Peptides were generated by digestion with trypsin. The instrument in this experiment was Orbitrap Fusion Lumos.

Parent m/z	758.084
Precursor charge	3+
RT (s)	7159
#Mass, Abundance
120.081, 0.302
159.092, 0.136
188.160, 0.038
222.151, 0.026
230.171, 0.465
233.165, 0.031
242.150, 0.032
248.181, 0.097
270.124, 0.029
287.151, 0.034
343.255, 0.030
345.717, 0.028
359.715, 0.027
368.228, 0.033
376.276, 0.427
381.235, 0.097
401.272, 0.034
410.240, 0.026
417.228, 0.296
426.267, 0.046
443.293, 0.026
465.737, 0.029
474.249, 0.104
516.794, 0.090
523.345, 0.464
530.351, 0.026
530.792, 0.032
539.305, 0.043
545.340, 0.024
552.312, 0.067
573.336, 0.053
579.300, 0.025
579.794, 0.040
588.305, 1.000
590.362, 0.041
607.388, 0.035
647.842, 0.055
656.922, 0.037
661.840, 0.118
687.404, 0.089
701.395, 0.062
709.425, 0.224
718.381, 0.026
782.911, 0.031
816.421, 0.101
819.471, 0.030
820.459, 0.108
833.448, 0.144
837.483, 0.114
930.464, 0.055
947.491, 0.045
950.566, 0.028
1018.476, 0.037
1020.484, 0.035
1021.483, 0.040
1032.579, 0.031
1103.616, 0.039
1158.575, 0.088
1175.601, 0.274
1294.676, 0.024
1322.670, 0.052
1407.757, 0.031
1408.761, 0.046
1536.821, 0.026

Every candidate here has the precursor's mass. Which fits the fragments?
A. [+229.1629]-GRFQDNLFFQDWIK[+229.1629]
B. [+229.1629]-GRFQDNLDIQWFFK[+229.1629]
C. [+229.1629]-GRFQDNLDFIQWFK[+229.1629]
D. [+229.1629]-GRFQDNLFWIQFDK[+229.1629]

C, peptide [+229.1629]-GRFQDNLDFIQWFK[+229.1629]. Matched b and y fragment ions: 10 for A, 13 for B, 19 for C and 10 for D.

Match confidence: 0.99
Interpreted peaks: y1 +K[+229.1629] at 376.276, y2 +F at 523.345, y3 +W at 709.425, y4 +Q at 837.483, y5 +I at 950.566, b2 +[+229.1629]-GR at 443.293, b2 2+ at 222.151, b3 +F at 590.362, b4 2+ +Q at 359.715, b5 +D at 833.448, b5 2+ at 417.228, b6 +N at 947.491, b6 2+ at 474.249, b7 2+ +L at 530.792, b8 +D at 1175.601, b8 2+ at 588.305, b9 +F at 1322.670, b9 2+ at 661.840, b10 2+ +I at 718.381, y4-H2O at 819.471, y4-NH3 at 820.459, y10-H2O at 1536.821, b2-NH3 at 426.267, b3-NH3 at 573.336, b4-NH3 at 701.395, b5-NH3 at 816.421, b6-NH3 at 930.464, b6-NH3 2+ at 465.737, b8-NH3 at 1158.575, b8-H2O 2+ at 579.300, b8-NH3 2+ at 579.794, a9 at 1294.676, IQ internal at 242.150, Imm-F at 120.081, Imm-W at 159.092, intact tag at 230.171